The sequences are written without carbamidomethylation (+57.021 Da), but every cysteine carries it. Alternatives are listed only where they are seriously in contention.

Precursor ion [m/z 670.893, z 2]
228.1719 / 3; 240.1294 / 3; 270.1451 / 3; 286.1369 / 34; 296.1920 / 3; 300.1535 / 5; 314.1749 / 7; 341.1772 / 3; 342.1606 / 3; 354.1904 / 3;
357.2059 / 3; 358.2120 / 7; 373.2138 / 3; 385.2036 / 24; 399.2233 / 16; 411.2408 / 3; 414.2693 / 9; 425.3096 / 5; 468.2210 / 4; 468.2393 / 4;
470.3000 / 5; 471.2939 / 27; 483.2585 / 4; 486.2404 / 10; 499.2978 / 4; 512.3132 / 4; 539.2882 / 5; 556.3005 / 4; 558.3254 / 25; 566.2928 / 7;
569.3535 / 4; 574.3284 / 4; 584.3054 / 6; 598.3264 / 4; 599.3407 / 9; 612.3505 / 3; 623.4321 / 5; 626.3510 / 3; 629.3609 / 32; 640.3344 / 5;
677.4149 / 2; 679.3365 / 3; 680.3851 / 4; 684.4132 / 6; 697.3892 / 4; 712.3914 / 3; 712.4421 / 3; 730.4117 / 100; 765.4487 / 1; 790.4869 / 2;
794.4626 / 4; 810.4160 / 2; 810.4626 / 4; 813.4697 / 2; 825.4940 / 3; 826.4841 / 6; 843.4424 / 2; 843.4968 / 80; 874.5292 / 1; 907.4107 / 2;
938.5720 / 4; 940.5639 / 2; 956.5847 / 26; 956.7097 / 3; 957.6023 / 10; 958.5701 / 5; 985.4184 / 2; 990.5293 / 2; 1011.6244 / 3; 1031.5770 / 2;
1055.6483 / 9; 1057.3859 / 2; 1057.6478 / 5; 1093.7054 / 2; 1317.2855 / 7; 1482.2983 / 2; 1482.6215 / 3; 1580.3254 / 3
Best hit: ADVVLLTASGPAVK - near certain, 99%
Modified residues: none | Molecular formula: C60H105N15O19 | Theoretical neutral mass: 1339.7711 Da | Matched intensity: 61% | Bond coverage: 8 of 13 | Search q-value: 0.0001 | Source protein: L-amino-acid oxidase (IL4I1, Q96RQ9) | Position in protein: 315-328 | Neutral mass: 1339.771 Da | Stretches of unproven order: A1-V3, P11-K14
Peak identities: 414.2693 = y4, 471.2939 = y5, 558.3254 = y6, 629.3609 = y7, 730.4117 = y8, 843.4968 = y9, 956.5847 = y10, 1055.6483 = y11, 286.1369 = b3, 385.2036 = b4, 228.1719 = y2-H2O, 712.3914 = y8-H2O, 825.4940 = y9-H2O, 938.5720 = y10-H2O, 569.3535 = y12-NH3++, 765.4487 = b8-H2O, 425.3096 = VVLL internal

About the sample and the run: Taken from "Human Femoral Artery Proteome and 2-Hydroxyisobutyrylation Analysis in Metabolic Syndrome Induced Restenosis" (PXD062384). organism=Homo sapiens. enzyme=trypsin. The spectra were recorded on timsTOF Pro. Note that fragments of known charge are reported as if singly charged.